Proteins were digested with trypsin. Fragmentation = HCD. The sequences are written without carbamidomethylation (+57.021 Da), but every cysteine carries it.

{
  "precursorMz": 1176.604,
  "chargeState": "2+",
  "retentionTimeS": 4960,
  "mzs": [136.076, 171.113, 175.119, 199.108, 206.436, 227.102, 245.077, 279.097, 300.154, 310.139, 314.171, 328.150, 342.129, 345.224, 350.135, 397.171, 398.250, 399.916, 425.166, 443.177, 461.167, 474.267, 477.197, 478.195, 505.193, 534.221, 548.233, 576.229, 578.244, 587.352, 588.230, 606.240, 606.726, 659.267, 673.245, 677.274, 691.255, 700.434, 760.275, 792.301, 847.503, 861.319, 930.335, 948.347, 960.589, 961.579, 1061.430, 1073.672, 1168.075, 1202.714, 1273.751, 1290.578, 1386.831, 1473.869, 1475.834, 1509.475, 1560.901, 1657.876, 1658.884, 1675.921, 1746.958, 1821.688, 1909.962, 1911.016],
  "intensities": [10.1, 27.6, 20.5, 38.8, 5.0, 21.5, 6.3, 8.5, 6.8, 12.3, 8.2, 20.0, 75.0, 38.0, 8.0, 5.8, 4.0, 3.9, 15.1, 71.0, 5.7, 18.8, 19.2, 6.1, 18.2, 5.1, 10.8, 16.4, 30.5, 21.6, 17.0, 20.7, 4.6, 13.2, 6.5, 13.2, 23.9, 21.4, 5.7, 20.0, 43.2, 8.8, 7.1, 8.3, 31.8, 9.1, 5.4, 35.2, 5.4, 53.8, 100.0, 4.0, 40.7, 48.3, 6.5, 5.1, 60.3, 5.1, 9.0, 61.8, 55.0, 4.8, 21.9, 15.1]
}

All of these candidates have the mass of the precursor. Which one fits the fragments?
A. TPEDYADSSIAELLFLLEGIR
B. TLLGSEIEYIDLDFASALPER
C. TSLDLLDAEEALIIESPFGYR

A: TPEDYADSSIAELLFLLEGIR.

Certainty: very strong, 99%
Assignments: y1 +R = 175.119, y3 +GI = 345.224, y4 +E = 474.267, y5 +L = 587.352, y6 +L = 700.434, y7 +F = 847.503, y8 +L = 960.589, y9 +L = 1073.672, y10 +E = 1202.714, y11 +A = 1273.751, y12 +I = 1386.831, y13 +S = 1473.869, y14 +S = 1560.901, y15 +D = 1675.921, y16 +A = 1746.958, b2 +TP = 199.108, b3 +E = 328.150, b4 +D = 443.177, b5 +Y = 606.240, b6 +A = 677.274, b7 +D = 792.301, y15-17 = 1658.884, b3-18 = 310.139, b4-18 = 425.166, b5-18 = 588.230, b6-18 = 659.267, b8-18 = 861.319, a2 = 171.113, a3 = 300.154, a5 = 578.244, int. PE = 227.102, int. ED = 245.077, int. DY = 279.097, int. IAE = 314.171, int. PED = 342.129, int. DYA = 350.135, int. PEDY = 505.193, int. PEDYA = 576.229, int. PEDYAD = 691.255, Y immonium = 136.076